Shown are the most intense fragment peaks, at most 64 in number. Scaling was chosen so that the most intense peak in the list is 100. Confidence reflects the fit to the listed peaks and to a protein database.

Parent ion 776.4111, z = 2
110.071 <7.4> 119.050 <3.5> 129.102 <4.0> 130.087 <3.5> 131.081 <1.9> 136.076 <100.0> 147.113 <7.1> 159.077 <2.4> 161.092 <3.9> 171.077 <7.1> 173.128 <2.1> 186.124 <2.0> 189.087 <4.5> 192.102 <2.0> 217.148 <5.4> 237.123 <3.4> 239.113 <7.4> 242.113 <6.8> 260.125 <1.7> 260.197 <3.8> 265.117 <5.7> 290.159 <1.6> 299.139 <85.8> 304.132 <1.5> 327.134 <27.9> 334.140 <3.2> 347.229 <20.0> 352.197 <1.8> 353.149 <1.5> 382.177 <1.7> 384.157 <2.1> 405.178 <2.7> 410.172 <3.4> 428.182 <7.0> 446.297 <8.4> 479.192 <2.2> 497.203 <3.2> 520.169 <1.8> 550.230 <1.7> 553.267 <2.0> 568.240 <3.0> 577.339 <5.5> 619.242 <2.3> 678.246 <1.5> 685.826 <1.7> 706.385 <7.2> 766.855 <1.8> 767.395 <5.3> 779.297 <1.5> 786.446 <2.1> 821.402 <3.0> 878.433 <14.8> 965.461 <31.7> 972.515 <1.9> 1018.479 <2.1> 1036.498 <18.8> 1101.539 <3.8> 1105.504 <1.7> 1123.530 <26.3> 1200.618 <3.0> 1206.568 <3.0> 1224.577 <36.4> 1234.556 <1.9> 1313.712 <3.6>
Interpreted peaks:
786.45,y7
972.52,y9 +AD
1200.62,y11 +VE
1313.71,y12 +L
239.11,b2 +HT
352.20,b3 +L
110.07,imm. H
Peptide call: HTLVEADIGIQAER (confidence 0.90)
Explained intensity: 5%
Bonds covered: 4 of 13
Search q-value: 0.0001
Observed mass: 1550.808 Da
Likely co-fragmented peptide: YYTSASGDEMVSLK (2+), giving y1 147.11, y2 260.20, b2 327.13, y3 347.23, b3 428.18, y4 446.30, y5 577.34, y7 821.40, y8 878.43, y9 965.46, y10 1036.50, y11 1123.53, y12 1224.58

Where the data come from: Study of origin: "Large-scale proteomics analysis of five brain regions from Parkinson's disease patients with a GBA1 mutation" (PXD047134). The analysed material came from Homo sapiens. The sample was digested using trypsin. The peptide ions were fragmented by HCD; the mass spectrometer was Q Exactive HF.